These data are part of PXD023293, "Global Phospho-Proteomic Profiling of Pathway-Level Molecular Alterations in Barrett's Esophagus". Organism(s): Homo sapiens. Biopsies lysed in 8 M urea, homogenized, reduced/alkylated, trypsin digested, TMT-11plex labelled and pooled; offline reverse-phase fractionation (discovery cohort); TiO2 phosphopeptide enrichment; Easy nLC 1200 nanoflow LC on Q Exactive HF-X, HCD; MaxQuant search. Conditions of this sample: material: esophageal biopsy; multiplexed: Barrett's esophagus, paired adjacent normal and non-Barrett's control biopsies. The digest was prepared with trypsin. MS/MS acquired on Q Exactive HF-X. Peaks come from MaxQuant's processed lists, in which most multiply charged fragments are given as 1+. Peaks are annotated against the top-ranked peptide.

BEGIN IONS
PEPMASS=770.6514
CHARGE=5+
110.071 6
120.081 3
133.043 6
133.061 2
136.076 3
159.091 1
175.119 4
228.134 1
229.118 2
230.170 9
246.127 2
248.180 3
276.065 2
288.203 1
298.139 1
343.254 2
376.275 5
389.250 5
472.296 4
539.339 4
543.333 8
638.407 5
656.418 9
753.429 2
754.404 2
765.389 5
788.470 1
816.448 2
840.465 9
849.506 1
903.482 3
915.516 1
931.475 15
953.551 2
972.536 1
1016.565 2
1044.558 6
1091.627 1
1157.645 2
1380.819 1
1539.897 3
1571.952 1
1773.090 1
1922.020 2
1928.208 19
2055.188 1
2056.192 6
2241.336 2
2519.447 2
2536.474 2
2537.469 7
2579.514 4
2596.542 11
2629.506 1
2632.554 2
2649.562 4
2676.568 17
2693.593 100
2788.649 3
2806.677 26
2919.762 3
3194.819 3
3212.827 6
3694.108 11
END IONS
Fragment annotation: {"C(cam) immonium": 133.043, "Y immonium": 136.076, "cleaved tag": 230.170, "b1+": 343.254, "y1+": 376.275, "b2+": 472.296, "y2+": 539.339, "b3+": 543.333, "y3+": 638.407, "b4+": 656.418, "y4+": 753.429, "a6+": 903.482, "b6+": 931.475, "a7+": 1016.565, "b7+": 1044.558, "y7+": 1091.627, "b8+": 1157.645, "y22++": 1539.897, "b15+": 1922.020, "y12+": 1928.208, "y15+": 2241.336, "y20-NH3+": 2788.649, "b24-NH3+": 3194.819}
Call: [+229.1629]-LEALDC[+57.0215]ILPPTRPTDK[+229.1629]PLRLPLQDVYK[+229.1629]
Confidence: high
Runners-up: nothing close
Elemental formula: C167[13C]12H297N40[15N]3O47S | Observed mass: 3848.221 Da | Peptide ends: one end was not made by the enzyme | Stretches of unproven order: P9-R12, P13-D15, K16-L20, P21-Q23